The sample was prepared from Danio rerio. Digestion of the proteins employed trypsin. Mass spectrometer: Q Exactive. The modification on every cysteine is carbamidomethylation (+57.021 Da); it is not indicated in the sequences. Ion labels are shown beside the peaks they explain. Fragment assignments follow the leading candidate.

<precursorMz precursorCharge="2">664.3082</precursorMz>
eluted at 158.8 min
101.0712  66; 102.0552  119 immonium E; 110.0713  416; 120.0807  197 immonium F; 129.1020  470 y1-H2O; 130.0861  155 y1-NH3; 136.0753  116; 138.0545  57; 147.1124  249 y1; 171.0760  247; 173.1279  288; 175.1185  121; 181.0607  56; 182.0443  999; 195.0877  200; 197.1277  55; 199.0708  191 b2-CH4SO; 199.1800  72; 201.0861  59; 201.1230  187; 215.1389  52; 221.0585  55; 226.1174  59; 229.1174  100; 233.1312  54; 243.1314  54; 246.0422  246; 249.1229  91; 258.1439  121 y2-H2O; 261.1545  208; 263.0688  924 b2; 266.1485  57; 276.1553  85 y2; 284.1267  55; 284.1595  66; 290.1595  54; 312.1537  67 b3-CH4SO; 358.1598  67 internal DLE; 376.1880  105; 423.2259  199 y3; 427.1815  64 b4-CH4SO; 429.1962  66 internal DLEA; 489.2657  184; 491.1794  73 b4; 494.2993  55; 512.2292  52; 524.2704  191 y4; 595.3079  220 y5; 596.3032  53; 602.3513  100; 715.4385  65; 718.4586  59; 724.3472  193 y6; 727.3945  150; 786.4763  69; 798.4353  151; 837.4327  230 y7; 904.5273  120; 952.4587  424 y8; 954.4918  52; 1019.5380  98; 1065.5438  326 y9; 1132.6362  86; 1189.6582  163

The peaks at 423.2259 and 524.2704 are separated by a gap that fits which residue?
Difference 101.0445, in line with threonine (T) (residue mass 101.0477).

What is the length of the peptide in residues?
11 residues in total.

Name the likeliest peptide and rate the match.
DM[Oxidation]IDLEATFEK (prob. 99%)
Probably mixed in: HGIDGEGIILFR (2+, m/z 663.86): 175.1185 -> y1 | 195.0877 -> b2 | 718.4586 -> y6 | 904.5273 -> y8 | 1132.6362 -> y10 | 1189.6582 -> y11